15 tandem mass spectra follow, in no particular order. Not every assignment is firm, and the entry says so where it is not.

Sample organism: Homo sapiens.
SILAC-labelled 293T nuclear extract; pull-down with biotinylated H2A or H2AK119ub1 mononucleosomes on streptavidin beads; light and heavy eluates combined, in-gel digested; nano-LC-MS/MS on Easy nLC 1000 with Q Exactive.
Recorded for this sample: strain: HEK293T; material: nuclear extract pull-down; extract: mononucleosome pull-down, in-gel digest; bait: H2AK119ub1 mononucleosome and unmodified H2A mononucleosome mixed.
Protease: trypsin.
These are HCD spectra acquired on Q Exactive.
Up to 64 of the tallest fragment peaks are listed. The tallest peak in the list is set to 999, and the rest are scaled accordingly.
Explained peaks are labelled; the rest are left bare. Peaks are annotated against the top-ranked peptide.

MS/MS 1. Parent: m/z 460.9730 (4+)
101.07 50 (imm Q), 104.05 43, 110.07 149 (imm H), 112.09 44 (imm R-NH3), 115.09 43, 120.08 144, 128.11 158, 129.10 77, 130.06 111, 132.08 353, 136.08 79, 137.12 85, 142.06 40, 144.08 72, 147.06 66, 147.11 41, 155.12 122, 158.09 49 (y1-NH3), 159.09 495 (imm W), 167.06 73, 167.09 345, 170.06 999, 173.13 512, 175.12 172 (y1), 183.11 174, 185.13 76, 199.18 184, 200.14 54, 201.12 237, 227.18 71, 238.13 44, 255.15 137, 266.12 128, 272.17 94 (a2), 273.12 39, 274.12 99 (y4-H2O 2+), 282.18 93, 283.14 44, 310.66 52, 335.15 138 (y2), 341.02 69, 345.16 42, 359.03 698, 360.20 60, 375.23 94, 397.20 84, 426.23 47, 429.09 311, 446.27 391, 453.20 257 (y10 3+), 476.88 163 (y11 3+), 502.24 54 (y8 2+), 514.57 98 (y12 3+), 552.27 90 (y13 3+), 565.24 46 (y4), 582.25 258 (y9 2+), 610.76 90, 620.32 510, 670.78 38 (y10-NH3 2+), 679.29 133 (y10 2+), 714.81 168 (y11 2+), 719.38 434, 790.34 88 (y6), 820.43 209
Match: WLLAH[+57.0215]C[+57.0215]GRPQTEC[+57.0215]R
ID confidence: 0.75

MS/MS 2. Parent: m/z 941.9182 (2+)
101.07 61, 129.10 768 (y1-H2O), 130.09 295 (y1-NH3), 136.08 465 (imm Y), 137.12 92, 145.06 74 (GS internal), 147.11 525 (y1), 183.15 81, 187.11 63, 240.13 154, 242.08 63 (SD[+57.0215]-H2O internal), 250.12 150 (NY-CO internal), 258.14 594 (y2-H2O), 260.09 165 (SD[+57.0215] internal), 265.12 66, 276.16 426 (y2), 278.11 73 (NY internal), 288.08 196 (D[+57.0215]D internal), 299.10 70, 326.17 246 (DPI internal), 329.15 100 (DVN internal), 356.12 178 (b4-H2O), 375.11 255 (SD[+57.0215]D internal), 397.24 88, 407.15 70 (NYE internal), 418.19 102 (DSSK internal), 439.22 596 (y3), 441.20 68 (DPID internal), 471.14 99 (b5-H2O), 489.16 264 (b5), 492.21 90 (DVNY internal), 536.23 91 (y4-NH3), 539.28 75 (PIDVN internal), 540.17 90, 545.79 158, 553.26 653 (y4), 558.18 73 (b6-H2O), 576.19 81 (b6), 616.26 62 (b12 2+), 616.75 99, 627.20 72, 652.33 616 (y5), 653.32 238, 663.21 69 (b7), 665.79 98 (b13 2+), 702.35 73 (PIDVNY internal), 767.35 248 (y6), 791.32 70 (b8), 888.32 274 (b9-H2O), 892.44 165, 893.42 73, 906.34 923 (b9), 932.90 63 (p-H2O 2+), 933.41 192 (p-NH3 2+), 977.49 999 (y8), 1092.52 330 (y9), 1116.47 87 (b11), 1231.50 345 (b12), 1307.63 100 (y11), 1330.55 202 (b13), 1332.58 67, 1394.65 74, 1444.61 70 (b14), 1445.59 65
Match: GGSD[+57.0215]DSSKDPIDVNYEK
ID confidence: 0.35
Also possible: GGSDD[+57.0215]SSKDPIDVNYEK 0.20; [+57.0215]-GGSDDSSKDPIDVNYEK 0.15
Localization is not certain.

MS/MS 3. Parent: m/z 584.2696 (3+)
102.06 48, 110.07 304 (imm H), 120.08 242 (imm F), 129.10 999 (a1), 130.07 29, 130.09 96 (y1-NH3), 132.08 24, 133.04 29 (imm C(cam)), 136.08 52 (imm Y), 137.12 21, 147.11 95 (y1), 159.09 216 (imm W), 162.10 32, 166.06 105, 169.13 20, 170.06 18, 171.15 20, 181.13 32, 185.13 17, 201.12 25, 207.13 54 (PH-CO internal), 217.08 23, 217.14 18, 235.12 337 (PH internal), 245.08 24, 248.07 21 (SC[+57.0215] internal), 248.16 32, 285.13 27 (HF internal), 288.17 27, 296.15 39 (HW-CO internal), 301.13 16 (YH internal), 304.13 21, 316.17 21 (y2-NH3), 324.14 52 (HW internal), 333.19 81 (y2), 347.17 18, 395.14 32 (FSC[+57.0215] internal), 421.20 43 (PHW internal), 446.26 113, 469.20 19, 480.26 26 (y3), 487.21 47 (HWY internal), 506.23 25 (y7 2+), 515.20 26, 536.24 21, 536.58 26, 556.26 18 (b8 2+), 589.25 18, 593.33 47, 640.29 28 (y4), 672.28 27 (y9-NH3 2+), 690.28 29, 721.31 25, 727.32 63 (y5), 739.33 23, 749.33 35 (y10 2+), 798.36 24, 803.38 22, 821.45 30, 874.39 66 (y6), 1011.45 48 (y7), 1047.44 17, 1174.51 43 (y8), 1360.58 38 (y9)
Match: [+57.0215]-VPHWYHFSC[+57.0215]FWK
ID confidence: 0.65
Also possible: VPH[+57.0215]WYHFSC[+57.0215]FWK 0.05
Localization is not certain.

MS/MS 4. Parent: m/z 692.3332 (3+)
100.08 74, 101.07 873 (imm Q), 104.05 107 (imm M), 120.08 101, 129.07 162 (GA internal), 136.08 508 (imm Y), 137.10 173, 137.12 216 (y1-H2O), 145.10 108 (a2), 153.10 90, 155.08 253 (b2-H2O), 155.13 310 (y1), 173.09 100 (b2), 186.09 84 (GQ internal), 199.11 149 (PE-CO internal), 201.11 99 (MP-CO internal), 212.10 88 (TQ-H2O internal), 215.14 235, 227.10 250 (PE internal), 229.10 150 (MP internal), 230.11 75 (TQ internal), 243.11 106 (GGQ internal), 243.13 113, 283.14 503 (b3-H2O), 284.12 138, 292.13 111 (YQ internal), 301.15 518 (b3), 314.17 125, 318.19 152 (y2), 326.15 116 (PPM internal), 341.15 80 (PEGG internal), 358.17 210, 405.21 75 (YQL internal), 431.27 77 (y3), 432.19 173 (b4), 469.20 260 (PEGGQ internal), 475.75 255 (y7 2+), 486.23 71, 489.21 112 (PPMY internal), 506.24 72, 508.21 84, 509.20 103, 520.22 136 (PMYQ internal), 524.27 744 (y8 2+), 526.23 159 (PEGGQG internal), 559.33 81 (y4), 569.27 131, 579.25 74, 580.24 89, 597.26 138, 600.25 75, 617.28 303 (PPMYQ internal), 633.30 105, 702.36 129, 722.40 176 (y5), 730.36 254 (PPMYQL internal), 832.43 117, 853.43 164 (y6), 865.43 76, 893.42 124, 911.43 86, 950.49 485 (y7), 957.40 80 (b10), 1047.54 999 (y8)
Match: ATQMPEGGQGAPPMYQLYK[+8.0142]
ID confidence: 0.99

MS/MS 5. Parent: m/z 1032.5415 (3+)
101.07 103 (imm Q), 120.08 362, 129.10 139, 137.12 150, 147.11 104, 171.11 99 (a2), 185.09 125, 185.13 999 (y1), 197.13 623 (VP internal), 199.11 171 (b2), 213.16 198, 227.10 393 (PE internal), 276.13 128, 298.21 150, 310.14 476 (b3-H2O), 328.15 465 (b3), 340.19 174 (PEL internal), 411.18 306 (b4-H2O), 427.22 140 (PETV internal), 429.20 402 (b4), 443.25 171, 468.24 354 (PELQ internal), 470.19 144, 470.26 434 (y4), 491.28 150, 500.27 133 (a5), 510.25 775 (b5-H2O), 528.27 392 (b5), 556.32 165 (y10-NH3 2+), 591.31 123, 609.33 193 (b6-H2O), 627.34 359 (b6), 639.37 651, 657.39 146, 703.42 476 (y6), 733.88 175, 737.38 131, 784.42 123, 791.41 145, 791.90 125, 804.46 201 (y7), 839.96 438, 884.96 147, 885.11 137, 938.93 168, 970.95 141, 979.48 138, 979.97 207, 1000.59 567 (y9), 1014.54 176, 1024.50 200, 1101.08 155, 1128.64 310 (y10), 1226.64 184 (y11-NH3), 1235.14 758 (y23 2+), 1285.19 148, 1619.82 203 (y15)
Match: TPETVVPTAPELQISTSTDQPVTPK[+8.0142]PTSR[+10.0083]
ID confidence: 0.90

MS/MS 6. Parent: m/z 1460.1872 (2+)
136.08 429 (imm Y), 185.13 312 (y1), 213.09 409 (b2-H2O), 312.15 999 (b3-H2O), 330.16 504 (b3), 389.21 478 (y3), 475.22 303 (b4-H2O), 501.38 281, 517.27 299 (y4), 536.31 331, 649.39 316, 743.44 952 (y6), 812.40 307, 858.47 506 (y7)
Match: ETVYC[+57.0215]LNDDDETEVLK[+8.0142]EDIIQGFR[+10.0083]
ID confidence: 0.90

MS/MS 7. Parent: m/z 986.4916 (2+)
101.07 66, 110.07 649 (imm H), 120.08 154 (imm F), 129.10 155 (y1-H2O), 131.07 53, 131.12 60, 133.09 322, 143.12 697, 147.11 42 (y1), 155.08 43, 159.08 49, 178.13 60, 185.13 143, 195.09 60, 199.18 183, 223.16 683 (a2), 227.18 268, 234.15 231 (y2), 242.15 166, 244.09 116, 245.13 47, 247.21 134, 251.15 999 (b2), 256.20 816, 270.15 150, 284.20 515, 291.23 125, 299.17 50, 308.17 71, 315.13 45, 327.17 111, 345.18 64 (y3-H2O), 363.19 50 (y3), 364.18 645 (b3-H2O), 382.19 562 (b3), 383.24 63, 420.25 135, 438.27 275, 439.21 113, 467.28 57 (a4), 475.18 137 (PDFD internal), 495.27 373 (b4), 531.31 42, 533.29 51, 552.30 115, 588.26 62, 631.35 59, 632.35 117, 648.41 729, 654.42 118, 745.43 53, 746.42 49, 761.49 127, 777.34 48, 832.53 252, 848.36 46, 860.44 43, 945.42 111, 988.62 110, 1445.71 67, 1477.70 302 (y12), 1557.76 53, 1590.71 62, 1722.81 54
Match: HLMLPDFDLLED[+57.0215]IESK
ID confidence: 0.10
Also possible: HLMLPDFDLLE[+57.0215]DIESK 0.10; HLMLPD[+57.0215]FDLLEDIESK 0.05; HLMLPDFD[+57.0215]LLEDIESK 0.05
Localization is not certain.

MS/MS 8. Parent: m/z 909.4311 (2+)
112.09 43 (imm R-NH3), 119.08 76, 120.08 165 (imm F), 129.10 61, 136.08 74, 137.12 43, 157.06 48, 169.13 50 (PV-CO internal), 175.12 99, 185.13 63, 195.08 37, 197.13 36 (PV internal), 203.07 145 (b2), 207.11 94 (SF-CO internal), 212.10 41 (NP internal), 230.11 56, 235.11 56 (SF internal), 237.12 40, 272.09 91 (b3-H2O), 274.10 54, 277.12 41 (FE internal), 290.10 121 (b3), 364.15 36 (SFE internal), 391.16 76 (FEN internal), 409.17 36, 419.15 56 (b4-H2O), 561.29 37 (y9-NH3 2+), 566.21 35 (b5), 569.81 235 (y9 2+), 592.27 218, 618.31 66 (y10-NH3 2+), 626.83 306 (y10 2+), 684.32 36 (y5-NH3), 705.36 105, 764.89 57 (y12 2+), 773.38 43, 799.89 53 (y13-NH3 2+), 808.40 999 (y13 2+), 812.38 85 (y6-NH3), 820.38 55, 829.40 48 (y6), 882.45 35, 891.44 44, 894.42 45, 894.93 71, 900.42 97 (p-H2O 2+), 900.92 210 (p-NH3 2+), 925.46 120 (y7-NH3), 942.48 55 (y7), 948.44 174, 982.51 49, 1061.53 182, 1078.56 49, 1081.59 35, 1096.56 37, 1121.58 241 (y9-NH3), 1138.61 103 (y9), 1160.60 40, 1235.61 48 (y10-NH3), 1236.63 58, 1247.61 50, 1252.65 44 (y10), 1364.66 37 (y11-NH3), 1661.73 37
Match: SDSFENPVLQQHFRN
ID confidence: 0.90

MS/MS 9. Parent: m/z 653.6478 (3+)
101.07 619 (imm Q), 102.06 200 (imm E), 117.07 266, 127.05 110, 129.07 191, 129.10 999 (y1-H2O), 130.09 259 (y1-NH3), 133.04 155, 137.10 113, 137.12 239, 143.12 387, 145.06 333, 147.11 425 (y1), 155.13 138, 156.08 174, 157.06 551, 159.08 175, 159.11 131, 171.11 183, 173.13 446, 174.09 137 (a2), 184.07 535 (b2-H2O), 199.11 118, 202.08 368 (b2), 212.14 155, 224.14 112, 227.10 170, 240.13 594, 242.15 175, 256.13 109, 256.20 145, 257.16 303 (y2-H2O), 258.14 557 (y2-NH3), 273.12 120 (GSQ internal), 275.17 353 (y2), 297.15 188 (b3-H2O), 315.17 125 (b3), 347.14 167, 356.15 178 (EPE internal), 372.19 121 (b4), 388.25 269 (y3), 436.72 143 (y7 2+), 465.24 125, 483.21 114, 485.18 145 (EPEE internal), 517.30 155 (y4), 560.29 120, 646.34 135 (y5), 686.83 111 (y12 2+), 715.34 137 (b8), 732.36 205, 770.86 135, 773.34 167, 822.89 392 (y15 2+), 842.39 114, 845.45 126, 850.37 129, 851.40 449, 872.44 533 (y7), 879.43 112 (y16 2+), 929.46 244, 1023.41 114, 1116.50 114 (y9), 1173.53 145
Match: [+57.0215]-GSLGSQGAKDEPEEELQK
ID confidence: 0.75

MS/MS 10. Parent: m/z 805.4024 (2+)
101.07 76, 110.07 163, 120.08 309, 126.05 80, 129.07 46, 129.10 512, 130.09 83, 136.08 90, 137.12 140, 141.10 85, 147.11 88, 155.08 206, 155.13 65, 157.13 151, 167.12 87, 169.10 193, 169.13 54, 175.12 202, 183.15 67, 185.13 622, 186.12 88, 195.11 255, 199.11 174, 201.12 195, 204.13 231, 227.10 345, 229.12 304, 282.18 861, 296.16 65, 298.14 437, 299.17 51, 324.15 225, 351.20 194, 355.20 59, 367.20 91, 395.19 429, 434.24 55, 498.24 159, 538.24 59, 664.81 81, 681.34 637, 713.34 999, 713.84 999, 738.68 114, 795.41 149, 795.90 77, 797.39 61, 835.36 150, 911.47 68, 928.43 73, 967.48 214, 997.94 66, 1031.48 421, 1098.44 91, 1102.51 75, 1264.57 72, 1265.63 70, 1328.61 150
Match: unidentified

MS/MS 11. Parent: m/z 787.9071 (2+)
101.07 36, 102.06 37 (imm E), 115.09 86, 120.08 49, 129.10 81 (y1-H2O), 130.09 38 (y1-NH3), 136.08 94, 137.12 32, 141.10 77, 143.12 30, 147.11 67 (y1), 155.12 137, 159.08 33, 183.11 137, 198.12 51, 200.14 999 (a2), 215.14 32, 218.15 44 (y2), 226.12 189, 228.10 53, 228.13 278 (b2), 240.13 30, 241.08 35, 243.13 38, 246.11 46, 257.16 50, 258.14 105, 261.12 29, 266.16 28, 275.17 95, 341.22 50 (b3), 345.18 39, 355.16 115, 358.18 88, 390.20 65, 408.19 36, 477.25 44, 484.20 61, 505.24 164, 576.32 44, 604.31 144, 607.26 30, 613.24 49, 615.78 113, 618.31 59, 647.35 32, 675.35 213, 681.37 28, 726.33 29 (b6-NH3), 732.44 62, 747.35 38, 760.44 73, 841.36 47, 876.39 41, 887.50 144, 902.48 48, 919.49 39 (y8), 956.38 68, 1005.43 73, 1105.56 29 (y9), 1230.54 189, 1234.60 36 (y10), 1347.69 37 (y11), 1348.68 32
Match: NILEE[+57.0215]SLC[+57.0215]ELVAK
ID confidence: 0.70

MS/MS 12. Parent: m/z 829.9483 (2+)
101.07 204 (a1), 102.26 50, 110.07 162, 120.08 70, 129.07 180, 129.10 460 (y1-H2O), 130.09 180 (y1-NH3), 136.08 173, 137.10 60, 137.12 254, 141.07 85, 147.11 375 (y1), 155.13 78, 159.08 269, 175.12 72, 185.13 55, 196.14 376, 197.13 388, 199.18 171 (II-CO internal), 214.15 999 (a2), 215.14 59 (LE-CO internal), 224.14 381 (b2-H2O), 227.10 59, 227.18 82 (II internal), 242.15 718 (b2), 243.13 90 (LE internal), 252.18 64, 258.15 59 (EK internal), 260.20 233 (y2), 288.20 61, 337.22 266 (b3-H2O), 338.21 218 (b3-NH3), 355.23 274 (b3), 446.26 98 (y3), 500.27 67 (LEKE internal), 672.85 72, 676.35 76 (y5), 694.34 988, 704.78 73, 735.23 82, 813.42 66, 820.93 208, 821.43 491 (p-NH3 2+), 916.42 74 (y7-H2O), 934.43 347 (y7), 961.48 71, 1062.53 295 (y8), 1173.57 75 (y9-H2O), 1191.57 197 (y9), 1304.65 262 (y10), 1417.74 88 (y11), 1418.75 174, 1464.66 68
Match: QIILEKEETEE[+57.0215]LK
ID confidence: 0.65

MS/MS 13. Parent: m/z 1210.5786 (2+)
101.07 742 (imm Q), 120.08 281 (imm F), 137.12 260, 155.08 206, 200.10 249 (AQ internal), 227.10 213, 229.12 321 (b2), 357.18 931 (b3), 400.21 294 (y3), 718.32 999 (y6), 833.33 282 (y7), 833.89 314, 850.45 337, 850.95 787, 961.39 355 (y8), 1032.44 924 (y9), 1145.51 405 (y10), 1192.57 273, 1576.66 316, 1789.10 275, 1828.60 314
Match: VEQLFQVM[+15.9949]NGILAQDSAC[+57.0215]SQR[+10.0083]
ID confidence: 0.90

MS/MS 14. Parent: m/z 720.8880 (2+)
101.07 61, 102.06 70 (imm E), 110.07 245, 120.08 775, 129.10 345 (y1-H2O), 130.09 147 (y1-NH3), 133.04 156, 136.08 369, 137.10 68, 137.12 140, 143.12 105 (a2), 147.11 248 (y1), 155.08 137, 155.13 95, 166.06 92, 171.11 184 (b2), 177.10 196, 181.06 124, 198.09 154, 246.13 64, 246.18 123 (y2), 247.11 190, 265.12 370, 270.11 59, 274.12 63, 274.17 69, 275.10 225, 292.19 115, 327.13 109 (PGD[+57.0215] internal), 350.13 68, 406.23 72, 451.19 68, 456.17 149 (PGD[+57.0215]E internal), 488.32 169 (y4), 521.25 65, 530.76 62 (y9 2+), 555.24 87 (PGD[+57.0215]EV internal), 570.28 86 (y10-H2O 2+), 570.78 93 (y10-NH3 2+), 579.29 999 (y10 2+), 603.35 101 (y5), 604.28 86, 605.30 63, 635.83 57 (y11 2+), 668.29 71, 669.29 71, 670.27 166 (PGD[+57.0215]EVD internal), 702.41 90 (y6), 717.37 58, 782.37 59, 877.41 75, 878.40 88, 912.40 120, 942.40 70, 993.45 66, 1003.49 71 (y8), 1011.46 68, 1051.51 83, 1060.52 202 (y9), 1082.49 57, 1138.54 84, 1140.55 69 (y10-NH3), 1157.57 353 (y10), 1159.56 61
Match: LGLPGD[+57.0215]EVDNKVK
ID confidence: 0.40
Also possible: LGLPGDE[+57.0215]VDNKVK 0.35
Localization is not certain.

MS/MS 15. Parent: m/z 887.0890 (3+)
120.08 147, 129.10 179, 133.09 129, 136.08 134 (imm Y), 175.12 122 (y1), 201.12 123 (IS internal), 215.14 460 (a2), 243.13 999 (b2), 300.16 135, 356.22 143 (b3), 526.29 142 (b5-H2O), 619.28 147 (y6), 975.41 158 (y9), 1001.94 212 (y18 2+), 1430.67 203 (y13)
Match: IEISTIASNYHLEVNPSD[+57.0215]AGNSDR
ID confidence: 0.35